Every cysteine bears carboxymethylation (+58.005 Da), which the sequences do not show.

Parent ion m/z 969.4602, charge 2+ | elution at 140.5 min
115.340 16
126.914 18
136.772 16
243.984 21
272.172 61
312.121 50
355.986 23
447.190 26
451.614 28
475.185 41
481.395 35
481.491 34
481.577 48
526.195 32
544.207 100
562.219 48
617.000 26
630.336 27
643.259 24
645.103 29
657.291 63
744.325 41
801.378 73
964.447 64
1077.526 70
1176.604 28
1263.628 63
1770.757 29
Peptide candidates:
1. [Formyl]-EGPYSISVLYGDEEVPR, probability 90%
Mods: formylation on the N-terminus; Molecular formula: C86H128N20O31; Matched intensity: 64%; Bonds covered: 9 of 16; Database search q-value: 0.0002; Source protein: Filamin-A (FLNA, P21333); Measured neutral mass: 1936.906 Da; Order taken from the database: E1-P3, G11-V15, P16-R17
Fragment annotation:
y2: 272.172
b3: 312.121
a4: 447.190
b4: 475.185
b5-H2O: 544.207
b5: 562.219
b6-H2O: 657.291
b7-H2O: 744.325
y7: 801.378
y8: 964.447
y9: 1077.526
y10: 1176.604
y11: 1263.628

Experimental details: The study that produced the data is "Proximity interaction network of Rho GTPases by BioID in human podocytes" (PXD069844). Material from Homo sapiens was analysed. Experimental condition: material: immortalized podocytes, streptavidin pulldown; treatment: BioID bait Cdc42; genotype: wild type. Proteins were digested with trypsin. The instrument used was Orbitrap Fusion.